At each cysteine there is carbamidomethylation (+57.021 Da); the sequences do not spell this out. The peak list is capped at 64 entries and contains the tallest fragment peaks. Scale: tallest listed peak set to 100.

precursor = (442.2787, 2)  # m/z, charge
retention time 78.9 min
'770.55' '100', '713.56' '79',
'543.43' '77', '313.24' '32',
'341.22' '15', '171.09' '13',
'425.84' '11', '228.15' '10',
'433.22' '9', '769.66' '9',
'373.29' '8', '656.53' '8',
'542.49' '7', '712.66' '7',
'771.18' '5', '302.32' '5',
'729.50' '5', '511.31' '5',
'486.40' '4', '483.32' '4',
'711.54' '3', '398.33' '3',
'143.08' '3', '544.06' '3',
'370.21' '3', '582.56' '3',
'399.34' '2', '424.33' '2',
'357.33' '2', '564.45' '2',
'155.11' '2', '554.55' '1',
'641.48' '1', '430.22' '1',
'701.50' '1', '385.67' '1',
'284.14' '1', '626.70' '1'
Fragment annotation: b2 at 171.09, b3 at 228.15, y2 at 302.32, b4 at 341.22, y3 at 373.29, b5 at 398.33, precursor-H2O++ at 433.22, a6 at 483.32, y4 at 486.40, b6 at 511.31, y5 at 543.43, b7-H2O at 564.45, b7 at 582.56, y6 at 656.53, b8-H2O at 711.54, y7 at 713.56, b8 at 729.50, y8 at 770.55
Best match: IGGIGLAFK[Label:13C(6)15N(2)]
Est. probability: 99%
PTMs: a heavy SILAC label on K9 | Molecular formula: C36[13C]6H70N8[15N]2O10 | From protein: Type II NADH:quinone oxidoreductase (SAV0941, Q99VE0) | Location: 390-398 | Protein's organism: Staphylococcus aureus | Stretches of unproven order: none

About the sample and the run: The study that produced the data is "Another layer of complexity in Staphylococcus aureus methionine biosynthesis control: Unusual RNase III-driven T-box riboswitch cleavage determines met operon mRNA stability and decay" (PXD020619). The sample under study is from Staphylococcus aureus subsp. aureus str. Newman. Protease for the digest: trypsin. Precursors were fragmented using CID. MS2 resolution: low (0.5 m/z tolerance).